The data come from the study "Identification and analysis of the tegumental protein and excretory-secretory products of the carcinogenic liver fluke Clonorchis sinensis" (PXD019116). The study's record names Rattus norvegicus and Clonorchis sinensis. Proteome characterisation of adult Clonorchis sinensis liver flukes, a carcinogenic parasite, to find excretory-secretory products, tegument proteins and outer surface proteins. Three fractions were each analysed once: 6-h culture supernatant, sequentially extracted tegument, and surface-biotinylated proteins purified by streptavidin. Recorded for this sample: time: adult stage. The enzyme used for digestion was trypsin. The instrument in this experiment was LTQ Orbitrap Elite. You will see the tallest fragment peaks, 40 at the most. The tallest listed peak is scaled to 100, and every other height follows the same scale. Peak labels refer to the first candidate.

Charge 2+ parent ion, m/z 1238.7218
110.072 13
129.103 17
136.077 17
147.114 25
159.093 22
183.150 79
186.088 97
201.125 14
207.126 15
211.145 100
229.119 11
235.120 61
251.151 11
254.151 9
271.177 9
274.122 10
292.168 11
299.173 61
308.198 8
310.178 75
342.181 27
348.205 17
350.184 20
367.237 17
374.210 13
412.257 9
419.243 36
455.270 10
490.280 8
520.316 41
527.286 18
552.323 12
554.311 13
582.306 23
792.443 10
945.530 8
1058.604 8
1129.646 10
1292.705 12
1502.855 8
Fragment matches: 110.07 is immonium H | 129.10 is y_1-H2O | 136.08 is immonium Y | 147.11 is y_1 | 183.15 is internal PL-CO | 186.09 is b_2 | 201.13 is internal ID-CO | 207.13 is internal PH-CO | 211.15 is internal PL | 229.12 is internal ID | 235.12 is internal PH | 251.15 is internal HL | 271.18 is a_3 | 292.17 is y_2-H2O | 299.17 is b_3 | 308.20 is internal PLP | 310.18 is y_2 | 348.21 is internal PHL | 374.21 is internal YPL | 412.26 is b_4 | 419.24 is internal IAPH | 455.27 is internal LPIM | 520.32 is y_4 | 527.29 is b_5 | 552.32 is internal PLPIM | 582.31 is internal PHLAY | 945.53 is b_9 | 1058.60 is b_10 | 1129.65 is b_11 | 1292.71 is b_12 | 1502.86 is b_14
Likeliest peptide: ANLIDIAPHLAYPLPIMLPIYK, 0.99
Formula: C120H190N26O28S
Mass error: +13.2 ppm
Explained intensity: 86%
Backbone bonds with an ion: 12 of 21
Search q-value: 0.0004